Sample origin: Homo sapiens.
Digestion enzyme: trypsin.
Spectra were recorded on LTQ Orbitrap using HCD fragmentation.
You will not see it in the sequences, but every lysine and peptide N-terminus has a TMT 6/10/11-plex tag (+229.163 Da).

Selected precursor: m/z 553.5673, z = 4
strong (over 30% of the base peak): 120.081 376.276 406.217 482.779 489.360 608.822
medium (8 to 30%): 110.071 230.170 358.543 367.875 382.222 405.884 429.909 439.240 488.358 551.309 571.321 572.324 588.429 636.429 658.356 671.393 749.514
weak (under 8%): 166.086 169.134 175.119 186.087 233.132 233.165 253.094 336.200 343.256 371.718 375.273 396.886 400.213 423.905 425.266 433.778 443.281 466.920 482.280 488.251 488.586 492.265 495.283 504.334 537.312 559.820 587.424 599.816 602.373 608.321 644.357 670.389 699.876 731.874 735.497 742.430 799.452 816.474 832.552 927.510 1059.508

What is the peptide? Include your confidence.
- FDKDHDVM[Oxidation]LFLK [confident, 99%]

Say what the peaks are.
110.07 (immonium H), 120.08 (immonium F), 230.17 (tag ion), 253.09 (internal DH), 367.88 (b5^3), 376.28 (y1), 406.22 (b6^3), 425.27 (b3^2), 439.24 (b7^3), 482.78 (b4^2), 488.25 (b8^3), 488.59 (b8^3 isotope), 489.36 (y2), 492.27 (b2), 551.31 (b5^2), 599.82 (b6-H2O^2), 608.82 (b6^2), 636.43 (y3), 658.36 (b7^2), 731.87 (b8^2), 749.51 (y4), 832.55 (y5-CH4SO)